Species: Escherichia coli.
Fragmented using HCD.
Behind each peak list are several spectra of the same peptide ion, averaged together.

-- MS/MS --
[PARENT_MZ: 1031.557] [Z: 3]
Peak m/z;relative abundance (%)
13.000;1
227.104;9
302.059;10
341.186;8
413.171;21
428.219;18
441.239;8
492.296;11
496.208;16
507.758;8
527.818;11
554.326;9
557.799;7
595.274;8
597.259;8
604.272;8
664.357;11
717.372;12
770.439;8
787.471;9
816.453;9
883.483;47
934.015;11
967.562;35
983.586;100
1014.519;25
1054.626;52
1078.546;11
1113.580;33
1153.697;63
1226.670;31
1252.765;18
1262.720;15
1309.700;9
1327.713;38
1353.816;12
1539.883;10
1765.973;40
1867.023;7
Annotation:
- 787.47: y6
- 983.59: y8
- 492.30: y8^2
- 1054.63: y9
- 527.82: y9^2
- 1153.70: y10
- 1252.77: y11
- 1353.82: y12
- 1539.88: y14
- 770.44: y14^2
- 1765.97: y16
- 1867.02: y17
- 934.02: y17^2
- 428.22: b5
- 883.48: b9
- 1014.52: b10
- 507.76: b10^2
- 1113.58: b11
- 1226.67: b12
- 1327.71: b13
- 664.36: b13^2
- 1309.70: b13-18
- 227.10: internal PE
- 413.17: internal PEGE
- 441.24: internal ITPE
Call: LAGADKNNVMVITPEGETVVAPVALWNKR (90%)
Matched intensity: 80%
From protein: Uncharacterized protein GfcC (gfcC, P75883)
Organism: Escherichia coli